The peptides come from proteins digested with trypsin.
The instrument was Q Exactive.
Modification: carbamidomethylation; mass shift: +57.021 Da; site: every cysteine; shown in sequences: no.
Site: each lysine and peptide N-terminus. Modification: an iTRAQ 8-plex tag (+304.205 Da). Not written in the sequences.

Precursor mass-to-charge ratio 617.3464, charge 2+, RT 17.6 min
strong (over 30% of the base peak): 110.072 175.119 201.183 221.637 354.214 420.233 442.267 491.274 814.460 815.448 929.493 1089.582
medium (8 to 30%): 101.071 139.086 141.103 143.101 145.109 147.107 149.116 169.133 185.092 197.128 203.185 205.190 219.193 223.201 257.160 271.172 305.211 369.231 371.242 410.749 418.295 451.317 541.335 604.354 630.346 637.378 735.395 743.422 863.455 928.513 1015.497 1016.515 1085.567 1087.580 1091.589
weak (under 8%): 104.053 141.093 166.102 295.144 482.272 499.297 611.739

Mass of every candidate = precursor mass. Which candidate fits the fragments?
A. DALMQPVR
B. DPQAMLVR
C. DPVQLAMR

DALMQPVR (A).

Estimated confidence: near certain
What each peak is: y1 at 175.119; y3 at 371.242; y4 at 499.297; y5 at 630.346; y6 at 743.422; y7 at 814.460; b1 at 420.233; b2 at 491.274; b3 at 604.354; b4 at 735.395; b5 at 863.455; y2-17 at 257.160; y3-17 at 354.214; y4-17 at 482.272; imm(Q) at 101.071; imm(M) at 104.053; tag ion at 305.211